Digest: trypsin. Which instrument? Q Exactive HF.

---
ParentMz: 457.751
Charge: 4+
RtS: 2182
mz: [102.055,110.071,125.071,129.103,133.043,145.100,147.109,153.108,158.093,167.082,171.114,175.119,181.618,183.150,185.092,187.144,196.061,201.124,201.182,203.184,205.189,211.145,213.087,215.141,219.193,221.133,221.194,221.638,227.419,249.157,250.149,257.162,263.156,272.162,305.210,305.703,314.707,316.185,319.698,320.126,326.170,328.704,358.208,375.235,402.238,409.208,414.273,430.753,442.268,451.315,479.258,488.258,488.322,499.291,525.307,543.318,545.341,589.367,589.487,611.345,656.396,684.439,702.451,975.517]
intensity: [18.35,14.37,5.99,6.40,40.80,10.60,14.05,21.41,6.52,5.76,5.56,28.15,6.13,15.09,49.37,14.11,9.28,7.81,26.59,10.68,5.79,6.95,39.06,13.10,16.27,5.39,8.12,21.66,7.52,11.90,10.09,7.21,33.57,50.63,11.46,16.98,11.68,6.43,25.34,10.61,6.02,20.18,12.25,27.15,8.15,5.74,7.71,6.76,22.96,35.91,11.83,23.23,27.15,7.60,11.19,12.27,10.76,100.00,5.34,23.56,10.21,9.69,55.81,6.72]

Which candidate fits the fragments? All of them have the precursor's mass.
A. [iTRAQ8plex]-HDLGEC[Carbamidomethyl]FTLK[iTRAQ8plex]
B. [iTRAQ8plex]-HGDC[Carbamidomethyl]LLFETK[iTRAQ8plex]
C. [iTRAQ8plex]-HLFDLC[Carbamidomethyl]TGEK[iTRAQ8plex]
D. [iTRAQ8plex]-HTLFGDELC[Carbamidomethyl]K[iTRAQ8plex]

D.

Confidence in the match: 0.99
Fragment matches: 272.162 [b2^2+], 133.043 [immonium C(cam)], 451.315 [y1], 263.156 [b2-H2O^2+], 319.698 [b3-H2O^2+], 611.345 [y2], 488.258 [b6^2+], 442.268 [b1], 221.638 [b1^2+], 328.704 [b3^2+], 102.055 [immonium E], 110.071 [immonium H], 543.318 [b2], 479.258 [b6-H2O^2+], 305.210 [tag ion], 525.307 [b2-H2O], 656.396 [b3], 402.238 [b4^2+], 414.273 [a1], 430.753 [b5^2+], 975.517 [b6]